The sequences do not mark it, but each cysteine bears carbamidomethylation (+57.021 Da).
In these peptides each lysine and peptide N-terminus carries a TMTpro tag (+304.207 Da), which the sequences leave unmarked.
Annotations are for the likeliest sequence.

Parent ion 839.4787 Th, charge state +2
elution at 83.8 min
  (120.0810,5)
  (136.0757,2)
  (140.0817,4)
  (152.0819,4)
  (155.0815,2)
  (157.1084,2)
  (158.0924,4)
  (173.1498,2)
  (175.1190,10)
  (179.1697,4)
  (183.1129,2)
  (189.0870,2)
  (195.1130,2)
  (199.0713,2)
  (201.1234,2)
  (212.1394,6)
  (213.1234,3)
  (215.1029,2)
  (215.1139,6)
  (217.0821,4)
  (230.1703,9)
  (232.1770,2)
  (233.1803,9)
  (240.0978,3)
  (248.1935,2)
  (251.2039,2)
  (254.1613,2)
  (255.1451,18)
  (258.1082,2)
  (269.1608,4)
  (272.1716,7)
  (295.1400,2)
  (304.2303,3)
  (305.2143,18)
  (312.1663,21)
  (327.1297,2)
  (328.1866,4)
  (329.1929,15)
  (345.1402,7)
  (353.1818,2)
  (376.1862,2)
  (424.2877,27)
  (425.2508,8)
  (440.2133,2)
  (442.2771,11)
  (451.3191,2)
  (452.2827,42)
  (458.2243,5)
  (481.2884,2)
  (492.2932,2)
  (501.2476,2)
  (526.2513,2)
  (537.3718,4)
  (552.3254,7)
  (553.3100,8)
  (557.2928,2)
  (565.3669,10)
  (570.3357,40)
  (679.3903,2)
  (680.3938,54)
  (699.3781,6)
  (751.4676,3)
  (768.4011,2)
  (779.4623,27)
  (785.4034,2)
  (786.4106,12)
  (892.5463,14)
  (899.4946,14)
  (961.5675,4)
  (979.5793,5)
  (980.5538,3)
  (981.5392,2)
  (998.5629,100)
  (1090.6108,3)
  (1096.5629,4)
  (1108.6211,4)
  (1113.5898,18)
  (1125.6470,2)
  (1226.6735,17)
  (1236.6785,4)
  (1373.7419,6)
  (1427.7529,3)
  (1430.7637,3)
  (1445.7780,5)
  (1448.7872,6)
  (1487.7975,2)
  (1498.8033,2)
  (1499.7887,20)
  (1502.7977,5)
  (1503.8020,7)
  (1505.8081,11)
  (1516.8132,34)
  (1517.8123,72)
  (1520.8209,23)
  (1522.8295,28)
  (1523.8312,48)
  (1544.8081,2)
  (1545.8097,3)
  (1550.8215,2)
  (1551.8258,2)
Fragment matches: 120.0810 imm. F; 155.0815 int. GP; 157.1084 y(1)-H2O; 158.0924 y(1)-NH3; 175.1190 y(1); 183.1129 int. LS-H2O; 189.0870 int. SE-CO; 199.0713 int. SE-H2O; 201.1234 int. LS; 215.1029 int. DV; 217.0821 int. SE; 240.0978 int. EQ-H2O; 254.1613 y(2)-H2O; 255.1451 y(2)-NH3; 258.1082 int. EQ; 272.1716 y(2); 305.2143 tag ion; 312.1663 y(3)-NH3; 327.1297 int. SEQ-H2O; 328.1866 int. LDV; 329.1929 y(3); 345.1402 int. SEQ; 424.2877 a(1); 425.2508 y(4)-NH3; 442.2771 y(4); 452.2827 b(1); 458.2243 int. LSEQ; 537.3718 a(2); 553.3100 y(5)-NH3; 557.2928 y(10)++; 565.3669 b(2); 570.3357 y(5); 680.3938 b(3); 699.3781 y(6); 751.4676 a(4); 768.4011 y(7)-H2O; 779.4623 b(4); 786.4106 y(7); 892.5463 b(5); 899.4946 y(8); 961.5675 b(6)-H2O; 979.5793 b(6); 980.5538 y(9)-H2O; 981.5392 y(9)-NH3; 998.5629 y(9); 1090.6108 b(7)-H2O; 1096.5629 y(10)-NH3; 1108.6211 b(7); 1113.5898 y(10); 1226.6735 y(11); 1236.6785 b(8)
Proposed peptide: FLDVLSEQLGPR [firm]
Modified residues: only the fixed ones
Chemical formula: C70[13C]7H125N17[15N]2O22
Error: +0.4 ppm
Intensity explained: 61%
Residues whose order the peaks leave open: none

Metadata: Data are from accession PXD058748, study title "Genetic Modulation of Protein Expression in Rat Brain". Source organism: Rattus norvegicus. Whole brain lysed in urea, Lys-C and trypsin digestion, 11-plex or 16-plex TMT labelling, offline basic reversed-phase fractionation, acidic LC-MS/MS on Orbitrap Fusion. The protease here was trypsin. Instrument: Orbitrap Fusion; fragmentation: HCD.